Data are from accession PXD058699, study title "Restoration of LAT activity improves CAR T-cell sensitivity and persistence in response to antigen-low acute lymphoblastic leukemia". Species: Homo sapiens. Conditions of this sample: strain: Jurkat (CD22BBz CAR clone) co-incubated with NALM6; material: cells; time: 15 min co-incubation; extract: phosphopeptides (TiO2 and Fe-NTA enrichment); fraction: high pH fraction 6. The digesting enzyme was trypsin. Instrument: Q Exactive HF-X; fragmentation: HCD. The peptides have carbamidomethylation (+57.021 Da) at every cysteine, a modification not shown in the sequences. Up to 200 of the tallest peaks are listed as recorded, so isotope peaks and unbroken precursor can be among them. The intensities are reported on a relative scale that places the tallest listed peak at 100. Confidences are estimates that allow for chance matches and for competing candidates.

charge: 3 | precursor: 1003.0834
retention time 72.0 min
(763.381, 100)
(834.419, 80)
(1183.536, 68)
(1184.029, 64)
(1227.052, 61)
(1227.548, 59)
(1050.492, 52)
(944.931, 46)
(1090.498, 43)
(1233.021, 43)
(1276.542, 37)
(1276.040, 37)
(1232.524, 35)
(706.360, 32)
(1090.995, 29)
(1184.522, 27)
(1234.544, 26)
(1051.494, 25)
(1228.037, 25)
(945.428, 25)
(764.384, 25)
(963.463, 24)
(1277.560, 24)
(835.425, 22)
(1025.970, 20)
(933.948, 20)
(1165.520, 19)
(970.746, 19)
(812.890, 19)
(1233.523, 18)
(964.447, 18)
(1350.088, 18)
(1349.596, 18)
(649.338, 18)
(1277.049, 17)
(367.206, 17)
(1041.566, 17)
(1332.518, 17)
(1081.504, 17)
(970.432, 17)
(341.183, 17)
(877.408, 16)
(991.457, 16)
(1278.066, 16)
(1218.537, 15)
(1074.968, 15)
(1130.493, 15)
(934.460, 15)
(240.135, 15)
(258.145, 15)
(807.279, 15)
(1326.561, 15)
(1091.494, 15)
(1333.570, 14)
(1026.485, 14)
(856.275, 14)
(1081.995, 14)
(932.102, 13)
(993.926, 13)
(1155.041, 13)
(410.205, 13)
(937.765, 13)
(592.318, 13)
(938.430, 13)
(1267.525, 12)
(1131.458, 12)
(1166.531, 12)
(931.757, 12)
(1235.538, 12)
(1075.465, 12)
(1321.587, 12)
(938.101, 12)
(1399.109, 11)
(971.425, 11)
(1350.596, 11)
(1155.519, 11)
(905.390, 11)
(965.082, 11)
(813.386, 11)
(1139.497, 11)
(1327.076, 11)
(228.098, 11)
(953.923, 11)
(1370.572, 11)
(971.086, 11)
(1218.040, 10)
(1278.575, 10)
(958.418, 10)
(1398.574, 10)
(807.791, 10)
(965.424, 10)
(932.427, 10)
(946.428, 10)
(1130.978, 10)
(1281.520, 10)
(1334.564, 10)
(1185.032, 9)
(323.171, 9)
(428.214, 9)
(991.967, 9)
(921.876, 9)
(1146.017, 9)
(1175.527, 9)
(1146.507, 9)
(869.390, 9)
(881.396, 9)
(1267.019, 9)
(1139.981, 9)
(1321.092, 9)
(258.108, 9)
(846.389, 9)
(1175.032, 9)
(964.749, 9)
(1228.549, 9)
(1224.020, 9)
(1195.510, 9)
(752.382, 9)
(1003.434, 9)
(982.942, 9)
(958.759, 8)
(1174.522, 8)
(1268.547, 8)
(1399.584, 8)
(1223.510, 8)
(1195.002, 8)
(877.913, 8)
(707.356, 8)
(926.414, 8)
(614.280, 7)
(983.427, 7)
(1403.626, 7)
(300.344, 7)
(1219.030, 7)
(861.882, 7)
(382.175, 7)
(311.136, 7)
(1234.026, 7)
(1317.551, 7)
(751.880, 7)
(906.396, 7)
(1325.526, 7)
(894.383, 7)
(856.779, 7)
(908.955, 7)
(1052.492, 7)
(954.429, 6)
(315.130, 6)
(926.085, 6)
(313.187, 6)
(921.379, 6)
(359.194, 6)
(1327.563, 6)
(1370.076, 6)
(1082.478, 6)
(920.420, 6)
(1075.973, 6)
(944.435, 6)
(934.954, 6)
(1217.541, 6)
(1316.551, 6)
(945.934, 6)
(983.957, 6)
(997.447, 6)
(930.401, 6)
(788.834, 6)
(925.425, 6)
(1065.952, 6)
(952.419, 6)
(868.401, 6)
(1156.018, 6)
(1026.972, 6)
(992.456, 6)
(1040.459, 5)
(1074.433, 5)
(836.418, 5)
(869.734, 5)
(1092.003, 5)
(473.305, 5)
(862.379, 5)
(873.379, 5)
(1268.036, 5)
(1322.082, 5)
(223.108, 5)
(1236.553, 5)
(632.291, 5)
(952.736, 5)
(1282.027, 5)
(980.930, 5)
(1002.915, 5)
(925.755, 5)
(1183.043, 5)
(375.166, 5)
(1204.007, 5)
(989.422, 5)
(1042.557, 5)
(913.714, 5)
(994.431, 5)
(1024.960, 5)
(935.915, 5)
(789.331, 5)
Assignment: LGSTSGEES[Phospho]DLER[Label:13C(6)]EVS[Phospho]DSEAGGGPQGER[Label:13C(6)], 99%
Formula: C99[13C]12H181N35O58P2
Precursor mass error: +3.9 ppm
Matched intensity: 40%
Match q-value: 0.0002
Protein match: HIRA-interacting protein 3 (HIRIP3, Q9BW71)
Species: Homo sapiens
Ions assigned: 240.135 is b(3)-H2O, 258.108 is int(EAG), 258.145 is b(3), 315.130 is int(QGE), 341.183 is b(4)-H2O, 359.194 is b(4), 367.206 is y(3), 428.214 is b(5)-H2O, 592.318 is y(5), 614.280 is b(7)-H2O, 632.291 is b(7), 649.338 is y(6), 706.360 is y(7), 763.381 is y(8), 764.384 is y(8) iso1, 788.834 is b(14)²⁺, 789.331 is b(14)²⁺ iso1, 812.890 is y(16)-H3PO4²⁺, 813.386 is y(16)-H3PO4²⁺ iso1, 834.419 is y(9), 835.425 is y(9) iso1, 861.882 is y(16)²⁺, 862.379 is y(16)²⁺ iso1, 877.408 is y(17)-H3PO4²⁺, 877.913 is y(17)-H3PO4²⁺ iso1, 921.876 is b(16)²⁺, 930.401 is b(17)-H3PO4²⁺, 933.948 is y(18)-H3PO4²⁺, 963.463 is y(10), 970.432 is precursor-H3PO4³⁺, 982.942 is y(18)²⁺, 991.457 is y(19)-H3PO4²⁺, 991.967 is y(19)-H3PO4²⁺ iso1, 1040.459 is y(19)²⁺, 1050.492 is y(11), 1051.494 is y(11) iso1, 1052.492 is y(11) iso2, 1074.968 is y(20)-H3PO4²⁺, 1075.465 is y(20)-H3PO4²⁺ iso1, 1075.973 is y(20)-H3PO4²⁺ iso2, 1130.978 is b(22)-H3PO4²⁺, 1139.497 is y(21)-H3PO4²⁺, 1165.520 is y(12), 1166.531 is y(12) iso1, 1204.007 is y(22)-H3PO4²⁺, 1232.524 is y(23)-H3PO4²⁺, 1233.021 is y(23)-H3PO4²⁺ iso1, 1233.523 is y(23)-H3PO4²⁺ iso2, 1234.026 is y(23)-H3PO4²⁺ iso3, 1234.544 is y(13)-H3PO4, 1235.538 is y(13)-H3PO4 iso1, 1276.040 is y(24)-H3PO4²⁺, 1276.542 is y(24)-H3PO4²⁺ iso1, 1277.049 is y(24)-H3PO4²⁺ iso2, 1277.560 is y(24)-H3PO4²⁺ iso3, 1281.520 is y(23)²⁺, 1282.027 is y(23)²⁺ iso1, 1326.561 is y(25)-H3PO4²⁺, 1332.518 is y(13), 1370.076 is y(26)-H3PO4²⁺, 1370.572 is y(26)-H3PO4²⁺ iso1, 1398.574 is y(27)-H3PO4²⁺